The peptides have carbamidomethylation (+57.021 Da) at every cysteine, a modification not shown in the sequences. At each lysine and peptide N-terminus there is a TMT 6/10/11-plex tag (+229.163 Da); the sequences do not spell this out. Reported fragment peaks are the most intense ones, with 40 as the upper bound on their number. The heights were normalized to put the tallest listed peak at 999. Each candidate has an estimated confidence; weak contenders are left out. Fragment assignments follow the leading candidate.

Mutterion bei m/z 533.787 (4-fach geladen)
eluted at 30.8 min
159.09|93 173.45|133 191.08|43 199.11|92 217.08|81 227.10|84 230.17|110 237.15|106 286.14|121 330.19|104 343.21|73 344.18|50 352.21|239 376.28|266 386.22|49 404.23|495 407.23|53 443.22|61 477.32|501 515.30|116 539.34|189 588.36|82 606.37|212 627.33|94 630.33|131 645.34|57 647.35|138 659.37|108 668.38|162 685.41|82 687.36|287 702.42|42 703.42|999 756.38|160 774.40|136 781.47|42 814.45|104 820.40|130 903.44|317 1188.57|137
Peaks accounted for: 159.09 is imm. W | 199.11 is internal PE-CO | 217.08 is internal SE | 227.10 is internal PE | 230.17 is tag ion | 286.14 is internal LDG | 343.21 is y4-H2O^2+ | 352.21 is y4^2+ | 376.28 is y1 | 386.22 is b2-H2O | 404.23 is b2 | 407.23 is y5-H2O^2+ | 477.32 is y2 | 588.36 is y3-H2O | 606.37 is y3 | 659.37 is a4 | 685.41 is y4-H2O | 687.36 is b4 | 703.42 is y4 | 756.38 is b5-H2O | 774.40 is b5 | 814.45 is y5-NH3 | 903.44 is b6 | 1188.57 is b9
Best match: SSPWSELDGLQPETK (0.99)
PTMs: only the fixed ones; Chemical formula: C89[13C]8H152N20[15N]2O31; Calculated mass: 2131.1203 Da; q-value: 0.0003; Measured neutral mass: 2131.119 Da

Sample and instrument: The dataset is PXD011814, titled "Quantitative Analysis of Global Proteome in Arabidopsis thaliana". The sample material stems from Arabidopsis thaliana. Sample details: material: seedling. The protein sample was treated with trypsin for digestion. These are HCD spectra acquired on Q Exactive.